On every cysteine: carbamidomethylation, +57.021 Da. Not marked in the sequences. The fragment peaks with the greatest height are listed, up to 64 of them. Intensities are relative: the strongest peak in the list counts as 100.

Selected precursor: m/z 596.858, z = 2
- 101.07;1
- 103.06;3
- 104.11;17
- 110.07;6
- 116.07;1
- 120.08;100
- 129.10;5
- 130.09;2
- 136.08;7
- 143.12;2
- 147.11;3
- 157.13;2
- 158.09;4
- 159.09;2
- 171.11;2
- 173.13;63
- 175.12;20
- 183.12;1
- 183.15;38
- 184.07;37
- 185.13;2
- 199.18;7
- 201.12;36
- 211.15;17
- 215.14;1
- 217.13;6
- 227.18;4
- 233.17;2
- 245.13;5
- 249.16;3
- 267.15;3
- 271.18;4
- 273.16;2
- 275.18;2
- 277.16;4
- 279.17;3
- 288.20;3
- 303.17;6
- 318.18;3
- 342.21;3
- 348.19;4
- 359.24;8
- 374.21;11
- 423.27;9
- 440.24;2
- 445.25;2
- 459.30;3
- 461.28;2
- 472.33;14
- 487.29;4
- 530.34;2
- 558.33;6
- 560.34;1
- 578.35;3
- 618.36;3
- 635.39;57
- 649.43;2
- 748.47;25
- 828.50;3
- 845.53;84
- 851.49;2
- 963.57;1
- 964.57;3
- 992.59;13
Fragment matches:
  120.08 immonium F
  845.53 y7+
  173.13 a2+
  635.39 y5+
  183.15 internal PI-CO
  201.12 b2+
  748.47 y6+
  175.12 y1+
  211.15 internal PI
  472.33 y4+
  992.59 y8+
  374.21 internal PIY
  423.27 y7++
  359.24 y3+
  136.08 immonium Y
  217.13 internal FP-CO
  558.33 b5+
  245.13 internal FP
  348.19 b3+
  277.16 internal IY
  487.29 internal PIYL
  271.18 y2-NH3+
  158.09 y1-NH3+
  342.21 y3-NH3+
  249.16 internal IY-CO
  828.50 y7-NH3+
  288.20 y2+
  618.36 y5-NH3+
  185.13 internal LA
  461.28 internal IYLA
  157.13 internal LA-CO
  530.34 a5+
  445.25 b4+
  183.12 b2-H2O+
Top candidate: SLFPIYLALR (0.99)
Mods: none; Calculated mass: 1191.7016 Da; Explained intensity: 81%; Peptide ends: one end was not made by the enzyme; Residues whose order the peaks leave open: S1-L2

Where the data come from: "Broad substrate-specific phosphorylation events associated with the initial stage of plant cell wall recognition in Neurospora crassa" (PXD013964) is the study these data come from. The sample originates from Neurospora crassa. Experimental condition: strain: FGSC 2489; genotype: wild type; medium: Vogel's salts, pre-grown on 2% sucrose; treatment: D-xylose; dose: 2 mM; time: 2 minute. Digestion: trypsin. Tandem mass spectra were obtained on Q Exactive.